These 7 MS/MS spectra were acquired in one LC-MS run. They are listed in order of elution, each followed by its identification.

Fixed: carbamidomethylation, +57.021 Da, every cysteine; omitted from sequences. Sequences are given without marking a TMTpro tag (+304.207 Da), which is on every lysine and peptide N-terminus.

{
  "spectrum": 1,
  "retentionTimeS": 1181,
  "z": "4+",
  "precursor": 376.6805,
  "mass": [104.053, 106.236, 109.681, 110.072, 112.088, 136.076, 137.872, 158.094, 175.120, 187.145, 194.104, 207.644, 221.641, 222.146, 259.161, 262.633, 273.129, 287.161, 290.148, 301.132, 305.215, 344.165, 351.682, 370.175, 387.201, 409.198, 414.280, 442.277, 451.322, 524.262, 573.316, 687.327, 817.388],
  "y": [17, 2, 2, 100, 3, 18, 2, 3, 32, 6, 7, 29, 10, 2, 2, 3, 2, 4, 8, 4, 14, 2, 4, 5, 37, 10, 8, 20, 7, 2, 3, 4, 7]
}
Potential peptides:
1. HMEDYHPDR [firm]
Modified residues: only the fixed ones
Ion assignments:
- y1+, 175.120
- y2+, 290.148
- y3+, 387.201
- y3++, 194.104
- y4+, 524.262
- y4++, 262.633
- y5+, 687.327
- y5++, 344.165
- b1+, 442.277
- b1++, 221.641
- b2+, 573.316
- b2++, 287.161
- b3++, 351.682
- b4+, 817.388
- b4++, 409.198
- y1-NH3+, 158.094
- y3-NH3+, 370.175
- a1+, 414.280
- internal YH, 301.132
- immonium M, 104.053
- immonium H, 110.072
- immonium R-NH3, 112.088
- immonium Y, 136.076
- intact tag, 305.215
- b1++ 13C, 222.146

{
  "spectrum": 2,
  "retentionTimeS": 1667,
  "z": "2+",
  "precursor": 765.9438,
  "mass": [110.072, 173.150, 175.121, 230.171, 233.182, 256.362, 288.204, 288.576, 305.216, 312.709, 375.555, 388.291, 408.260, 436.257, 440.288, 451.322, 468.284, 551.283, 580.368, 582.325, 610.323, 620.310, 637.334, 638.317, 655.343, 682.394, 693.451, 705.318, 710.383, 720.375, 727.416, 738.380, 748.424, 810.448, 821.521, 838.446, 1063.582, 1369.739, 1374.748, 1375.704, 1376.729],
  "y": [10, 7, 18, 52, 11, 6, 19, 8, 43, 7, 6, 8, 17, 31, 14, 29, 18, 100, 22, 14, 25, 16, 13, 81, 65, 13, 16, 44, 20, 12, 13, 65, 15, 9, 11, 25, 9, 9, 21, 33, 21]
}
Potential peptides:
1. YNQQLEK [firm]
Modified residues: only the fixed ones
Ion assignments:
- y1+, 451.322
- y2+, 580.368
- y3+, 693.451
- y4+, 821.521
- b1+, 468.284
- b2+, 582.325
- b3+, 710.383
- b4+, 838.446
- a1+, 440.288
- a3+, 682.394
- a4+, 810.448
- intact tag, 305.216

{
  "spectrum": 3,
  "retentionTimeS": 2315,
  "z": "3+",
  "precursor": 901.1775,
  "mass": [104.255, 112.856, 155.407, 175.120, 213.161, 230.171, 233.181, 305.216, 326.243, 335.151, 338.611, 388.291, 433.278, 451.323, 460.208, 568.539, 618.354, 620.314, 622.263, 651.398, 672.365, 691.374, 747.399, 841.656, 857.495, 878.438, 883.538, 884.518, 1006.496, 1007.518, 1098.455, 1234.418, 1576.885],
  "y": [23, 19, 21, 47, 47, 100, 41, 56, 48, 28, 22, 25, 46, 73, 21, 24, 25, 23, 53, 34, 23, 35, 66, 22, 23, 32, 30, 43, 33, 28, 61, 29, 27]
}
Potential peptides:
1. QNAEMQLAIAKDEAEK [good]
Modified residues: only the fixed ones
Ion assignments:
- y1+, 451.323
- y3+, 651.398
- b1+, 433.278
- b3+, 618.354
- b4+, 747.399
- b5+, 878.438
- b6+, 1006.496
- intact tag, 305.216

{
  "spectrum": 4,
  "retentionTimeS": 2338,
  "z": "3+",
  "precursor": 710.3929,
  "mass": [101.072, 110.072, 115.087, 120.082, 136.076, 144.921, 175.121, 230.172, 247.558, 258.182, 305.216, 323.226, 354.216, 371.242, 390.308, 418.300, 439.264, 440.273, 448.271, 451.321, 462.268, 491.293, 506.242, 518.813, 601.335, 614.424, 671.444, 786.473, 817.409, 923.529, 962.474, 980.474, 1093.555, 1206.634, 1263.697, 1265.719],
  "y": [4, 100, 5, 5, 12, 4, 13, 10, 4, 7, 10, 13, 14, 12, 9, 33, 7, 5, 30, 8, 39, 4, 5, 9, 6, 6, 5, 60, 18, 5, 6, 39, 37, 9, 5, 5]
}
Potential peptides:
1. LPVGDHLIYSETEPVR [firm]
Modified residues: only the fixed ones
Ion assignments:
- y1+, 175.121
- y3+, 371.242
- y5+, 601.335
- y7+, 817.409
- y8+, 980.474
- y9+, 1093.555
- y10+, 1206.634
- b1+, 418.300
- b3+, 614.424
- b4+, 671.444
- b5+, 786.473
- b6+, 923.529
- b6++, 462.268
- b7++, 518.813
- y3-NH3+, 354.216
- a1+, 390.308
- internal PVGDH, 506.242
- immonium H, 110.072
- immonium Y, 136.076
- intact tag, 305.216

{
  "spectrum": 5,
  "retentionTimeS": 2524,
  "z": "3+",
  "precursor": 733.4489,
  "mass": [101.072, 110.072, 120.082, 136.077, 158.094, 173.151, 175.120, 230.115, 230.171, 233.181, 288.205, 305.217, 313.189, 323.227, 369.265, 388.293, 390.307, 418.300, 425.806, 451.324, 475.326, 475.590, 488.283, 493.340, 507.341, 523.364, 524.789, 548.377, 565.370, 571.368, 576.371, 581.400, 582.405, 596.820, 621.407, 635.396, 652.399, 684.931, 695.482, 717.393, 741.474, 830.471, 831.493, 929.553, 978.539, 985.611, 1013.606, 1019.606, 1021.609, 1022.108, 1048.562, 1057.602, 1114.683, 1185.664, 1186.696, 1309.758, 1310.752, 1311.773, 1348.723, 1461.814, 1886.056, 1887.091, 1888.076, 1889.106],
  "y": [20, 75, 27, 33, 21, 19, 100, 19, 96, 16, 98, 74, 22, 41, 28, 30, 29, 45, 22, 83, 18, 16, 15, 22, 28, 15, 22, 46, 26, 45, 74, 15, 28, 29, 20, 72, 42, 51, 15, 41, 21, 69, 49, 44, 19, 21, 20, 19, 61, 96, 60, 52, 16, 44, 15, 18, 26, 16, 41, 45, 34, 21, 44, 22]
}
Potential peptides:
1. KLYQQVLTQAELR [firm]
Modified residues: only the fixed ones
Ion assignments:
- y1+, 175.120
- y2+, 288.205
- y4+, 488.283
- y6+, 717.393
- y7+, 830.471
- y8+, 929.553
- y9+, 1057.602
- y10+, 1185.664
- y11+, 1348.723
- y12+, 1461.814
- b1++, 369.265
- b2++, 425.806
- b3++, 507.341
- b4++, 571.368
- b5++, 635.396
- b6++, 684.931
- b7++, 741.474
- y1-NH3+, 158.094
- immonium Q, 101.072
- immonium Y, 136.077
- intact tag, 305.217
Probable co-eluting peptide: GLTPTGM(ox)LPSGVLSGGK/3 at m/z 732.76, with y1+ 451.324, b2+ 475.326, y3+ 565.370, b3+ 576.371, y4+ 652.399, b6+ 831.493

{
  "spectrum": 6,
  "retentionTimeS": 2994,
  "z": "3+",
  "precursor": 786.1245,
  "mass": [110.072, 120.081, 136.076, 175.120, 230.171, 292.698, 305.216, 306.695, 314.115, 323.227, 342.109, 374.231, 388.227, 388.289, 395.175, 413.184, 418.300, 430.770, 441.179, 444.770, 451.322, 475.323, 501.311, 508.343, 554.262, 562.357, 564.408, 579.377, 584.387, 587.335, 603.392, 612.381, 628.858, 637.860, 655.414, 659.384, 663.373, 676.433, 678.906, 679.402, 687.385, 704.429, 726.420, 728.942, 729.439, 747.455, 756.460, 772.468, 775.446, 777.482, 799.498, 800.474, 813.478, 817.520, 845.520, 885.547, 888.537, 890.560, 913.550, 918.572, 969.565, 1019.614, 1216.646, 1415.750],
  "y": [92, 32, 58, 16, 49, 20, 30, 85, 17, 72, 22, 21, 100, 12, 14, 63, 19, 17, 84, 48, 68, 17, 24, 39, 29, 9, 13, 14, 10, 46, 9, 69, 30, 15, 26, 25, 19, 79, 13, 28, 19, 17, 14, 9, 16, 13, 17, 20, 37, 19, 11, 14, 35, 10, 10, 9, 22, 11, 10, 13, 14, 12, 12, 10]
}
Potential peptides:
1. IGHYILGDTLGVGTFGK [firm]
Modified residues: only the fixed ones
Ion assignments:
- y1+, 451.322
- y2+, 508.343
- y3+, 655.414
- y4+, 756.460
- y5+, 813.478
- y7+, 969.565
- b1+, 418.300
- b2+, 475.323
- b3+, 612.381
- b3++, 306.695
- b4+, 775.446
- b4++, 388.227
- b5+, 888.537
- b5++, 444.770
- b6++, 501.311
- b8++, 587.335
- b9++, 637.860
- b9-H2O++, 628.858
- a3+, 584.387
- a4+, 747.455
- immonium H, 110.072
- immonium F, 120.081
- immonium Y, 136.076
- intact tag, 305.216

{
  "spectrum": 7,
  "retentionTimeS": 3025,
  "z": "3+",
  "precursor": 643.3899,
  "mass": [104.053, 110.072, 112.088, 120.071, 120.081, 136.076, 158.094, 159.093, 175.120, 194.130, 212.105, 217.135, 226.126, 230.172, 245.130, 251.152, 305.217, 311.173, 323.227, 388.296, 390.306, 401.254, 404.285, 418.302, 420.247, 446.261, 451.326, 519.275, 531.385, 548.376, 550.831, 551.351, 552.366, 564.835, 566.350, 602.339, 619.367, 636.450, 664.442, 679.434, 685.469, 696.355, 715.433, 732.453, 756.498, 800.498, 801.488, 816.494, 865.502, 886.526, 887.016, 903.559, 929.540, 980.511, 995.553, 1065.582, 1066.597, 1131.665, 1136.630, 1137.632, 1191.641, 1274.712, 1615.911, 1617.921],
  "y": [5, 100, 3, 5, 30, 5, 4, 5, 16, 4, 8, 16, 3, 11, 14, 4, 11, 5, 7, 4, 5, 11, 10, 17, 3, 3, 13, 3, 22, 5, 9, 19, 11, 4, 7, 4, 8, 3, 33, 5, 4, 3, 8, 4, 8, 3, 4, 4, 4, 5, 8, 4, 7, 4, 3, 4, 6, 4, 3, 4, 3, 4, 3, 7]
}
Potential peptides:
1. VFLHLADIYTK [firm]
Modified residues: only the fixed ones
Ion assignments:
- y1+, 451.326
- y2+, 552.366
- y3+, 715.433
- b1+, 404.285
- b2+, 551.351
- b3+, 664.442
- b4+, 801.488
- b4++, 401.254
- b7++, 550.831
- a3+, 636.450
- internal LH, 251.152
- immonium H, 110.072
- immonium F, 120.081
- immonium Y, 136.076
- intact tag, 305.217

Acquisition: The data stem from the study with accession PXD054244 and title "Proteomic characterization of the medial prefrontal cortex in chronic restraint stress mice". Source organism: Mus musculus. Recorded for this sample: material: medial prefrontal cortex. Enzyme: trypsin. The spectra were recorded on Orbitrap Fusion Lumos.